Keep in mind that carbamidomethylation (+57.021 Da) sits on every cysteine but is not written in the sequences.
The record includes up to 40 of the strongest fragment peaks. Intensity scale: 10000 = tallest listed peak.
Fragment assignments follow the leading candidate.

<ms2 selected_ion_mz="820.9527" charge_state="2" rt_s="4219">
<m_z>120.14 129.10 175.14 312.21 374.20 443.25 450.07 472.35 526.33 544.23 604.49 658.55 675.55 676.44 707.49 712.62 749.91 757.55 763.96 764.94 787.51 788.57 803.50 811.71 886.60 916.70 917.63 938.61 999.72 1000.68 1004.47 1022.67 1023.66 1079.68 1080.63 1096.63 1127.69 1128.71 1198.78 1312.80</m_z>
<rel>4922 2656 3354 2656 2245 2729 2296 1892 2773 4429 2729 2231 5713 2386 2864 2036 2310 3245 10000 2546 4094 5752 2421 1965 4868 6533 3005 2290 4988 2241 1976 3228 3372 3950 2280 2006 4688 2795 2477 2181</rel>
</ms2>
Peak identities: 175.14 [y(1) +R] | 658.55 [y(5)] | 787.51 [y(6) +E] | 886.60 [y(7) +V] | 999.72 [y(8) +L] | 1127.69 [y(9) +Q] | 1198.78 [y(10) +A] | 1312.80 [y(11) +N] | 443.25 [b(4)] | 312.21 [b(3)-NH3] | 1000.68 [y(8) 13C] | 1128.71 [y(9) 13C]
Sequence: LSQNAQLVEQELLR, 99%
Mods: none | Molecular formula: C70H121N21O24 | Mass error: +0.9 ppm | Protein match: Kinetochore protein NUF2 (NUF2, S8EV69) | Residues: 193-206 | Observed mass: 1639.891 Da | Order not shown by the fragments: L1-Q3, Q10-L13

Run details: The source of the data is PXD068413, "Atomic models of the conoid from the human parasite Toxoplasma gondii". The material is from Toxoplasma gondii. Digestion: trypsin. The measurements were made on Orbitrap Eclipse. MS2 resolution: low (0.5 m/z tolerance).